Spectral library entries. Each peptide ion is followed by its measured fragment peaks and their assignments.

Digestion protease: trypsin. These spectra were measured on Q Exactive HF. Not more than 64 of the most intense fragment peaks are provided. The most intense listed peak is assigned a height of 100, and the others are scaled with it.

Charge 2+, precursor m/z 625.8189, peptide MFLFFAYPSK
[102.0552]=20
[104.0531]=26 <imm M>
[120.0808]=100 <imm F>
[129.1022]=39 <y1-H2O>
[136.0755]=44 <imm Y>
[147.1126]=25 <y1>
[159.0914]=10
[173.1282]=9
[199.1801]=17
[206.0997]=14
[233.1643]=13 <int(FL-CO)>
[239.0941]=7
[251.1208]=56 <a2>
[261.1593]=9 <int(FL)>
[277.1173]=6
[279.1157]=29 <b2>
[295.1430]=6 <int(FF)>
[313.1861]=5 <y3-H2O>
[331.1969]=41 <y3>
[344.1800]=1
[366.1814]=6 <int(FFA)>
[379.2004]=3
[392.1994]=6 <b3>
[398.1682]=1
[408.2277]=5 <int(FLF)>
[479.2646]=4 <int(LFFA)>
[494.2603]=9 <y4>
[501.2522]=1
[514.2658]=1
[528.2795]=1
[565.3000]=3 <y5>
[579.3155]=2
[597.3008]=1
[600.3439]=2
[637.3258]=1
[642.3278]=1
[692.6599]=1
[693.3519]=1
[706.3832]=1
[707.3108]=1
[708.3616]=2
[712.3666]=9 <y6>
[783.4163]=1
[845.4537]=1
[859.4362]=7 <y7>
[863.5210]=1
[972.5187]=6 <y8>
[1026.5862]=3
Estimated probability: 99%

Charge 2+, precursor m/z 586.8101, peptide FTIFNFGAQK
[84.0812]=10 <imm K-NH3>
[86.0969]=100 <imm L/I>
[102.0552]=5
[120.0808]=43 <imm F>
[129.1022]=22 <y1-H2O>
[136.0755]=11
[147.1126]=8 <y1>
[176.1068]=6
[187.1440]=4
[199.1803]=18
[211.1073]=5
[216.1339]=6
[221.1281]=6 <a2>
[227.1751]=6
[229.1179]=6
[244.1651]=6
[249.1230]=5 <b2>
[342.2017]=5
[346.2094]=1 <y3>
[357.2491]=2
[403.2299]=2 <y4>
[475.2882]=2
[550.2990]=2 <y5>
[618.2778]=1
[638.3524]=2
[664.3398]=3 <y6>
[731.3574]=1
[739.3996]=2
[811.4093]=5 <y7>
[888.5095]=1
[924.4942]=3 <y8>
[974.5160]=4
Estimated probability: 99%

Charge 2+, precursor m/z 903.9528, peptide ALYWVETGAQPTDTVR
[129.1022]=18
[136.0755]=94 <imm Y>
[147.1126]=10
[157.1333]=11 <a2>
[159.0914]=41 <imm W>
[175.1187]=25 <y1>
[185.1282]=24 <b2>
[191.0809]=6
[201.1232]=6 <int(TV)>
[229.1180]=8 <int(VE)>
[241.1332]=4
[249.1600]=4 <int(LY-CO)>
[258.1594]=20 <int(WV-CO)>
[274.1871]=6 <y2>
[277.1542]=5 <int(LY)>
[284.1964]=5
[286.1541]=11 <int(WV)>
[303.1691]=11
[322.1546]=24
[348.1912]=54 <b3>
[351.1525]=7
[357.1919]=6
[375.2345]=30 <y3>
[402.2378]=4
[415.1988]=4 <int(WVE)>
[447.2604]=5
[449.2174]=7 <int(YWV)>
[463.2340]=7 <int(LYW)>
[477.2345]=2
[489.2497]=4
[490.2623]=5 <y4>
[506.2754]=14 <a4>
[520.2552]=4
[534.2700]=23 <b4>
[578.2614]=4 <int(YWVE)>
[588.3215]=2
[591.3090]=2 <y5>
[605.3456]=5 <a5>
[633.3400]=12 <b5>
[653.3203]=2
[671.3358]=7 <y6-NH3>
[688.3613]=90 <y6>
[762.3813]=5 <b6>
[779.3705]=4
[798.4086]=6 <y7-H2O>
[799.3937]=11 <y7-NH3>
[816.4191]=24 <y7>
[887.4571]=20 <y8>
[937.3921]=2
[944.4786]=67 <y9>
[991.4950]=2 <b9>
[1028.5046]=4 <y10-NH3>
[1045.5262]=62 <y10>
[1091.5475]=2
[1156.5582]=18 <y11-H2O>
[1174.5692]=100 <y11>
[1185.5125]=4
[1186.5090]=4
[1255.6260]=3 <y12-H2O>
[1256.6173]=5 <y12-NH3>
[1273.6370]=67 <y12>
[1363.6958]=3
[1459.7161]=22 <y13>
[1622.7773]=2 <y14>
Estimated probability: 99%

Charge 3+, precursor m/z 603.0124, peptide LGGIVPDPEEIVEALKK
[129.1021]=87 <y1-H2O>
[136.0755]=96
[143.1178]=47 <a2>
[147.1125]=40 <y1>
[159.0914]=27
[171.1125]=61 <b2>
[175.1187]=26
[185.1645]=34
[187.1438]=50
[197.1280]=27
[199.1802]=45
[201.1233]=48
[213.0869]=45
[227.1018]=35
[228.1339]=100 <b3>
[233.1645]=25
[243.1333]=12
[249.1594]=22
[261.1594]=31
[275.2075]=8 <y2>
[282.1812]=8
[288.2022]=8
[294.1808]=9
[299.2068]=8
[305.1815]=11
[313.2231]=56 <a4>
[324.2260]=6
[327.2018]=32 <int(GGIV)>
[341.2180]=23 <b4>
[356.1442]=9 <int(PEE)>
[369.7321]=6
[374.2416]=6
[402.2458]=12
[412.2914]=9
[418.2661]=8
[459.3281]=8 <y4>
[483.2460]=8
[506.2597]=8
[515.3311]=24
[569.3291]=9 <y10-H2O^2>
[578.3342]=98 <y10^2>
[588.3719]=9 <y5>
[635.8474]=8 <y11^2>
[647.2913]=9
[684.3743]=46 <y12^2>
[684.8752]=56 <y12^2 isotope>
[687.4370]=11 <y6>
[709.6886]=7
[733.9093]=7 <y13^2>
[936.4687]=9
[965.5554]=12
[1058.6060]=9 <y9>
[1110.6093]=8
[1155.6624]=46 <y10>
[1367.7396]=42 <y12>
[1664.9341]=8
Estimated probability: 99%